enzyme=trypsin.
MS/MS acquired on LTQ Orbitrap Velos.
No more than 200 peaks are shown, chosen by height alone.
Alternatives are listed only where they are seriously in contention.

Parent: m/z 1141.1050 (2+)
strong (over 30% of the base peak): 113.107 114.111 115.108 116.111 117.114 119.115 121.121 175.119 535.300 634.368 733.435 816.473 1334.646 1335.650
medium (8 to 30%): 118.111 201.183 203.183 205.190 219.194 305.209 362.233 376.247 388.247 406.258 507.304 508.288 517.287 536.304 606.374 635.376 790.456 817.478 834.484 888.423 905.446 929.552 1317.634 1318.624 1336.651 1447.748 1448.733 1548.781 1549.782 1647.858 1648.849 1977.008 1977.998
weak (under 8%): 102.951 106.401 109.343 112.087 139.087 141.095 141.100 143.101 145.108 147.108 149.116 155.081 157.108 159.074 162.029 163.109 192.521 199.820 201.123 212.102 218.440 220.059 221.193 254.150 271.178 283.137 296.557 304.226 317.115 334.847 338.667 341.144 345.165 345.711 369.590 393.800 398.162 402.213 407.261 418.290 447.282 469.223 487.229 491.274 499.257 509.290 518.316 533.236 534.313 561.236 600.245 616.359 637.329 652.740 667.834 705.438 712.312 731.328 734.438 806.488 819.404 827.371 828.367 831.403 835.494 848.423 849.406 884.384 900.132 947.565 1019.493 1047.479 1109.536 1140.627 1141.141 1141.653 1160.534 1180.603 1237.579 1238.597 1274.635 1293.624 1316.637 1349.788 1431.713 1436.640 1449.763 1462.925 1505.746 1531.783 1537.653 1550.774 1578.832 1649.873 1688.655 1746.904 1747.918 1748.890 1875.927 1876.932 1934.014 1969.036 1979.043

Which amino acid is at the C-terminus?
Arginine, R.

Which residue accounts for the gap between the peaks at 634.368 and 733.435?
That is a gap of 99.067, so it matches valine (V) (residue mass 99.068).

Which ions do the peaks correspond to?
ion	m/z
Imm-R-NH3	112.087
reporter	113.107
reporter	114.111
reporter	115.108
reporter	116.111
reporter	117.114
reporter	118.111
reporter	119.115
reporter	121.121
int PG	155.081
y(1)-H2O	157.108
y(1)	175.119
int VT	201.123
int GPG	212.102
y(2)-NH3	271.178
int PGAG	283.137
cleaved tag	305.209
int PGGE	341.144
b(1)	406.258
b(1) M+1	407.261
int PGAGFG	487.229
a(2)	507.304
y(4)	508.288
y(4) M+1	509.290
b(2)-H2O	517.287
b(2)	535.300
b(2) M+1	536.304
a(3)	606.374
b(3)-H2O	616.359
b(3)	634.368
b(3) M+1	635.376
y(5)	637.329
y(14)++	667.834
a(4)	705.438
b(4)	733.435
b(4) M+1	734.438
a(5)	806.488
b(5)-H2O	816.473
b(5)-H2O M+1	817.478
y(8)-NH3	831.403
b(5)	834.484
b(5) M+1	835.494
y(8)	848.423
y(9)-NH3	888.423
y(9)	905.446
b(6)-H2O	929.552
b(6)	947.565
y(11)	1109.536
y(13)	1237.579
y(14)-H2O	1316.637
y(14)-NH3	1317.634
y(14)	1334.646
y(14) M+1	1335.650
y(14) M+2	1336.651
y(15)	1447.748
y(16)	1548.781
y(16) M+1	1549.782
y(16) M+2	1550.774
y(17)	1647.858
y(17) M+1	1648.849
y(18)	1746.904
y(18) M+1	1747.918
y(19)	1875.927
y(19) M+1	1876.932
b(18)-NH3	1977.008
b(18)-NH3 M+1	1977.998

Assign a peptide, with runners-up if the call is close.
(+304.21)-TQ(+0.98)VVTIPGAGFGPGGEGYLR (prob. 0.99)

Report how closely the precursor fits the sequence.
Expected m/z 1141.1101; deviation -4.5 ppm.

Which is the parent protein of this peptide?
Aminotransferase class I/classII large domain-containing protein (PHATRDRAFT_22909, B7G959), residues 402 to 421.